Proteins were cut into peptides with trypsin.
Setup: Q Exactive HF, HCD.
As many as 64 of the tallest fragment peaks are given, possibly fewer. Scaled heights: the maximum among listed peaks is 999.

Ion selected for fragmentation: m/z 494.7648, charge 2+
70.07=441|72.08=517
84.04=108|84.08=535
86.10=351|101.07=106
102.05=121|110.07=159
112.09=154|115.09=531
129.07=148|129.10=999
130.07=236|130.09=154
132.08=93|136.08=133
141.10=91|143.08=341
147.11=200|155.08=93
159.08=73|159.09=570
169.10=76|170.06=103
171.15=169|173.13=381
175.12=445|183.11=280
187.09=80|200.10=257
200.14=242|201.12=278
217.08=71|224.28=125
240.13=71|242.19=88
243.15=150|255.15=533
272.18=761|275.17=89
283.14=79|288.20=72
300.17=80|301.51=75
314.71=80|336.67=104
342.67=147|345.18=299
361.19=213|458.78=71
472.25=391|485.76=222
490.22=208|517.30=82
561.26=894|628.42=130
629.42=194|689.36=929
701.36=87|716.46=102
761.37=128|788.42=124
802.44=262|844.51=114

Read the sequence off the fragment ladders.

The precursor sits at m/z 494.7648 with charge 2+, so the neutral mass is 987.515 Da.

y series read C-terminus first; origin at water plus a proton (19.018):
y1 175.12: +156.10 = R
y ion 361.19: +186.07 = maybe W, or A + D, or E + G; order not shown
y ion 490.22: +129.03 = E
y ion 561.26: +71.04 = A
y ion 689.36: +128.10 = K
y ion 802.44: +113.08 = L/I
From the last y ion to the intact peptide (MH+): 186.08 = W

Sequence with mass gaps: WLKAE[186.07 Da]R. Each L may be isoleucine.

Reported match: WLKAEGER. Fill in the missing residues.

The gap of 186.07 is GE, calculated 186.064.
The whole peptide comes to 987.514 Da, against 987.515 measured.

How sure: 99%
Explained peaks: {"immonium E-H2O": 84.04, "immonium K-NH3": 84.08, "immonium L/I": 86.10, "immonium E": 102.05, "immonium R-NH3": 112.09, "immonium W": 159.09, "y1": 175.12, "a2": 272.18, "b2": 300.17, "y6-NH3^2": 336.67, "y6^2": 345.18, "y3": 361.19, "precursor-H2O^2": 485.76, "y4": 490.22, "y5": 561.26, "y6": 689.36, "y7": 802.44}